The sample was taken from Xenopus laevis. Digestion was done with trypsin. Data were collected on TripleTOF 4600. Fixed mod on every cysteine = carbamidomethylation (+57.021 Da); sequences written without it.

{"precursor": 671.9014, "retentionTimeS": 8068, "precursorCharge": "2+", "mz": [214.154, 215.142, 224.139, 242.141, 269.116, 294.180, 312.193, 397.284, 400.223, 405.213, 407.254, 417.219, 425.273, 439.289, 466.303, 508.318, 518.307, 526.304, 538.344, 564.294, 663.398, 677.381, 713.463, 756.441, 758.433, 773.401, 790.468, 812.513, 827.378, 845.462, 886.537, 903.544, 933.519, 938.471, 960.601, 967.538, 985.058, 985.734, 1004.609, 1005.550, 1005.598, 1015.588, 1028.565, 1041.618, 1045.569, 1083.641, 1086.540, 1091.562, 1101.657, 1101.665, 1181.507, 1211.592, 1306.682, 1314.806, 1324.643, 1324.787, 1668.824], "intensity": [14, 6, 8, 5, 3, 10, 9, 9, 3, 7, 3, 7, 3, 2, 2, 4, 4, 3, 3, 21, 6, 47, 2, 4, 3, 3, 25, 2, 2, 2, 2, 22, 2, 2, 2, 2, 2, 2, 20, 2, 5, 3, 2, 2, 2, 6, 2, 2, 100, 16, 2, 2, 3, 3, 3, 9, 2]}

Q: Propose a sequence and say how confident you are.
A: QLPTLILFQGGR, 99%

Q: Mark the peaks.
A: [(214.154, "a2"), (215.142, "internal-TL"), (224.139, "b2-18"), (312.193, "internal-LPT"), (417.219, "y4"), (564.294, "y5"), (663.398, "precursor-17(2+)"), (677.381, "y6"), (790.468, "y7"), (886.537, "y8-17"), (903.544, "y8"), (1004.609, "y9"), (1083.641, "y10-18"), (1101.657, "y10")]